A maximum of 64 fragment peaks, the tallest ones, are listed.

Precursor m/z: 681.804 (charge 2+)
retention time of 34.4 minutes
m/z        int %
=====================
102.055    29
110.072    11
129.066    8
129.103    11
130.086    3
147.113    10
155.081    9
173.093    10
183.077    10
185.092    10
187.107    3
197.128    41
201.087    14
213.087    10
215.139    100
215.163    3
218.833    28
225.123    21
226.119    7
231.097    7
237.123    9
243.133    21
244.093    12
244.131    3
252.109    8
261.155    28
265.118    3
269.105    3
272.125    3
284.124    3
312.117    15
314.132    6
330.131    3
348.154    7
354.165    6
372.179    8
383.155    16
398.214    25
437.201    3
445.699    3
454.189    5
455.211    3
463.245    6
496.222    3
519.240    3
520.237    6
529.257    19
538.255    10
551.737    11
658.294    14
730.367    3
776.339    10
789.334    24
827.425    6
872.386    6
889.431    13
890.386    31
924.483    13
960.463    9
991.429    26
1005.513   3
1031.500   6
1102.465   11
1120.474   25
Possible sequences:
1) EIETTMEMHNK, probability 0.99
Mods: none
Intensity explained: 60%
Backbone bonds with an ion: 9 of 10
Peak annotations:
  147.113 y1
  261.155 y2
  398.214 y3
  529.257 y4
  658.294 y5
  789.334 y6
  890.386 y7
  445.699 y7++
  991.429 y8
  496.222 y8++
  1120.474 y9
  243.133 b2
  372.179 b3
  1102.465 b9
  551.737 b9++
  129.103 y1-H2O
  130.086 y1-NH3
  244.131 y2-NH3
  872.386 y7-H2O
  225.123 b2-H2O
  354.165 b3-H2O
  455.211 b4-H2O
  102.055 a1
  215.139 a2
  213.087 int. ET-H2O
  231.097 int. ET
  252.109 int. HN
  269.105 int. MH
  110.072 imm(H)

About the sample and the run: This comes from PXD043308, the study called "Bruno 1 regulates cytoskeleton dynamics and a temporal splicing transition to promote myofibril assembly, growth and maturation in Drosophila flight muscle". The sample under study is from Drosophila melanogaster. Cleaved with trypsin. Run on Q Exactive HF, fragmented with HCD.